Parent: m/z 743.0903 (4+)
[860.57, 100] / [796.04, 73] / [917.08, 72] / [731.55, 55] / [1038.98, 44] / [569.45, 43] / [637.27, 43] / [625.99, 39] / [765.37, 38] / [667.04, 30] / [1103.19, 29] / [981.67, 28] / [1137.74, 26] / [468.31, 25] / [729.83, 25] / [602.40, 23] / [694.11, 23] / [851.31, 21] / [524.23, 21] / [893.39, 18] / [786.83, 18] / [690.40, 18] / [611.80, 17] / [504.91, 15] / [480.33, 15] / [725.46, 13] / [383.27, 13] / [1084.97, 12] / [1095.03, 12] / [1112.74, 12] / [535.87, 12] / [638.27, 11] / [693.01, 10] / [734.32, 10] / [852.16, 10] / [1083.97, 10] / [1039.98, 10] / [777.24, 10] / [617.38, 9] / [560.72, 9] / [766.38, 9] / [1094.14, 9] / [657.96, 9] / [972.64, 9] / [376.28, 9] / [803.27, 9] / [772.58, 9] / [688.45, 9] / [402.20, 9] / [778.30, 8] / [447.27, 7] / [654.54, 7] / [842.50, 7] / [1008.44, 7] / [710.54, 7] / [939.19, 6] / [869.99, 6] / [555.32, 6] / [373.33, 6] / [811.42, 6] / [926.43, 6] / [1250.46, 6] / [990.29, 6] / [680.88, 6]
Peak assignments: 468.31 [y4]; 803.27 [y7 +GPT[+79.9663]]; 402.20 [y7(2+)]; 480.33 [y8(2+) +R]; 602.40 [y10(2+) +DE]; 667.04 [y11(2+) +E]; 731.55 [y12(2+) +E]; 796.04 [y13(2+) +E]; 860.57 [y14(2+) +E]; 917.08 [y15(2+) +L]; 611.80 [y15(3+)]; 981.67 [y16(2+) +E]; 654.54 [y16(3+)]; 1038.98 [y17(2+) +D]; 1103.19 [y18(2+) +Q]; 524.23 [b2 +[+229.1629]-MY]; 637.27 [b3 +L]; 765.37 [b4 +Q]; 893.39 [b5 +Q]; 447.27 [b5(2+)]; 1008.44 [b6 +D]; 569.45 [b7(2+) +E]; 1250.46 [b8 +L]; 625.99 [b8(2+)]; 1083.97 [b15(2+)]; 1112.74 [b16(2+) +G]; 657.96 [y11-H2O(2+)]; 786.83 [y13-H2O(2+)]; 811.42 [y14-H3PO4(2+)]; 638.27 [b3 isotope]; 766.38 [b4 isotope]
Best match: [+229.1629]-MYLQQDELEEEEDERGPT[+79.9663]PPVR - 99%
Modifications: a TMT 6/10/11-plex tag on the N-terminus and phosphorylation on T18 | Formula: C120[13C]4H195N31[15N]O48PS | Theoretical neutral mass: 2968.3364 Da | Mass error: -1.5 ppm | From protein: Roundabout homolog 1 (ROBO1, Q9Y6N7) | Residues: 1223-1244 | Observed mass: 2968.332 Da | Residues whose order the peaks leave open: M1-Y2, D13-E14, P17-T18, P19-R22

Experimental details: The sample is from Homo sapiens. Experimental condition: strain: HEK293T; material: cells; extract: phosphopeptide enrichment (Fe-NTA); fraction: 3. The proteins were cleaved with trypsin. Tandem mass spectra were obtained on Orbitrap Fusion Lumos by means of CID fragmentation. Low-resolution MS/MS; allow 0.5 m/z on fragment masses.